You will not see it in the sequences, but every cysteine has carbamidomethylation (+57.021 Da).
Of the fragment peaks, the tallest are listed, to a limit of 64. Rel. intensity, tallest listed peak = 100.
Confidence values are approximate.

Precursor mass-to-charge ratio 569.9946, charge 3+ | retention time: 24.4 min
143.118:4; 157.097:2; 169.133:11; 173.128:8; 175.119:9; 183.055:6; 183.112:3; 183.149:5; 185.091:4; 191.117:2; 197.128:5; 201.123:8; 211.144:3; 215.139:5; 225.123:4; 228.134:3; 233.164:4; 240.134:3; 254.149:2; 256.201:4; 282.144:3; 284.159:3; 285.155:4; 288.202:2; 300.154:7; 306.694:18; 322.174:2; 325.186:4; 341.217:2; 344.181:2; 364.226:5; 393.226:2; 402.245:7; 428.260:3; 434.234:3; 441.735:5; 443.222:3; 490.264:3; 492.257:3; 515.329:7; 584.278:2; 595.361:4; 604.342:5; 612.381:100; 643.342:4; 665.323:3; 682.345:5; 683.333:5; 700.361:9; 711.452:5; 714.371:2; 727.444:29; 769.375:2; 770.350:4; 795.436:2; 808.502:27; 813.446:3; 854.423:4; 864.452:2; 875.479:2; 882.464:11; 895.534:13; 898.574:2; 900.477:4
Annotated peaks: y1 +R 175.119; y2 +L 288.202; y3 +N 402.245; y4 +I 515.329; y5 +P 612.381; y5²⁺ 306.694; y6 +V 711.452; y7 +P 808.502; y8 +S 895.534; b3 +[Acetyl]-VTG 300.154; b6 +TNK 643.342; b6²⁺ 322.174; b7 +G 700.361; b8 +I 813.446; b9 +S 900.477; y5-NH3 595.361; b2-H2O 225.123; b3-H2O 282.144; b7-H2O 682.345; b7-NH3 683.333; b8-H2O 795.436; b9-H2O 882.464; b9-H2O²⁺ 441.735; b10-H2O²⁺ 490.264; a2 215.139; internal SP-CO 157.097; internal PV-CO 169.133; internal IS-CO 173.128; internal IS-H2O 183.112; internal PI-CO 183.149; internal SP 185.091; internal PV 197.128; internal IS 201.123; internal PI 211.144; internal IN 228.134; internal SPV 284.159; internal PIN 325.186; internal INL 341.217
Putative peptide: [Acetyl]-VTGTNKGISPVPINLR, very high, 99%
PTMs: acetylation on the N-terminus; Calculated mass: 1706.9679 Da; Error: -3.5 ppm; Intensity explained: 75%; Cleavages seen: 11 of 15; Observed mass: 1706.962 Da; Stretches of unproven order: V1-G3, T4-K6

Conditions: Biological source: Homo sapiens. Sample details: run type: fraction series; strain: Jurkat; material: cell lysate; extract: ubiquitinated peptides (COFRADIC enrichment); method: Q Exactive. The enzyme used for digestion was trypsin. Dissociation method: HCD.